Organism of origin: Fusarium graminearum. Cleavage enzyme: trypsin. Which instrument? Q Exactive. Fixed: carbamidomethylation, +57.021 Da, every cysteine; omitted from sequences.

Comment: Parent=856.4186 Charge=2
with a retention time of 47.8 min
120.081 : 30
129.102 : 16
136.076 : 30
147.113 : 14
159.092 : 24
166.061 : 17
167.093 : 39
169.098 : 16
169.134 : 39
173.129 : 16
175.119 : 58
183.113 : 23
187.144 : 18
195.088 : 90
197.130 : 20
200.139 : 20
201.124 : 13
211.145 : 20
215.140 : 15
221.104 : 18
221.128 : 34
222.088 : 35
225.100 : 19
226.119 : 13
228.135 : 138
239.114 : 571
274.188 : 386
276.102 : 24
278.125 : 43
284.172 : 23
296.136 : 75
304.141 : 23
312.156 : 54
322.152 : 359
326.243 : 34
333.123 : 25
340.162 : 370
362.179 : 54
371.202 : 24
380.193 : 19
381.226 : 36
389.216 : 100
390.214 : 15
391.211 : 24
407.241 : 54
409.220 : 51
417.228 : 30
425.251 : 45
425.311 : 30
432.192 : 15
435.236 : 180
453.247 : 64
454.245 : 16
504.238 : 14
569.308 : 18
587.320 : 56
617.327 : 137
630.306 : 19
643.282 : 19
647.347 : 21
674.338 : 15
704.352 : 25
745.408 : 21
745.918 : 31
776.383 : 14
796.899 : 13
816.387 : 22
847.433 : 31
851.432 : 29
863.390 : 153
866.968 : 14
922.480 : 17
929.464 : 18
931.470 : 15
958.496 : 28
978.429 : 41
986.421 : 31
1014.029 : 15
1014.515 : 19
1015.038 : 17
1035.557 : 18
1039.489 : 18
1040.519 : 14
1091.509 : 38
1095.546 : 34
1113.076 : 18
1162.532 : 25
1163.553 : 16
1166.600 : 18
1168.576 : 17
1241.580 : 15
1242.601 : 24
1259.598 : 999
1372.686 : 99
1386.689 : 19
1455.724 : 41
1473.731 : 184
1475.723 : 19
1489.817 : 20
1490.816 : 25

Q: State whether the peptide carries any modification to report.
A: No, there is none to report.

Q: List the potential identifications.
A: THTIPALDMDLDDVR (prob. 99%)

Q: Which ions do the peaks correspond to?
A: 169.10: PA internal | 175.12: y1 | 187.14: TI-CO internal | 197.13: TI-H2O internal | 211.15: IP internal | 215.14: TI internal | 221.10: b2-H2O | 239.11: b2 | 274.19: y2 | 322.15: b3-H2O | 340.16: b3 | 371.20: y3-H2O | 389.22: y3 | 425.25: a4 | 435.24: b4-H2O | 453.25: b4 | 504.24: y4 | 617.33: y5 | 630.31: y11^2 | 643.28: PALDMD internal | 796.90: y14-H2O^2 | 863.39: y7 | 978.43: y8 | 1091.51: y9 | 1162.53: y10 | 1241.58: y11-H2O | 1259.60: y11 | 1372.69: y12 | 1455.72: y13-H2O | 1473.73: y13

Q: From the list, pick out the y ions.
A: y1, y2, y3, y4, y5, y7, y8, y9, y10, y11, y12 and y13.

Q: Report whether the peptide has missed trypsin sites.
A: Missed cleavages: none.

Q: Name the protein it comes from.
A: 1-acylglycerone phosphate reductase (FUG_LOCUS580733, A0A4U9EJQ2, Gibberella zeae), residues 89 to 103.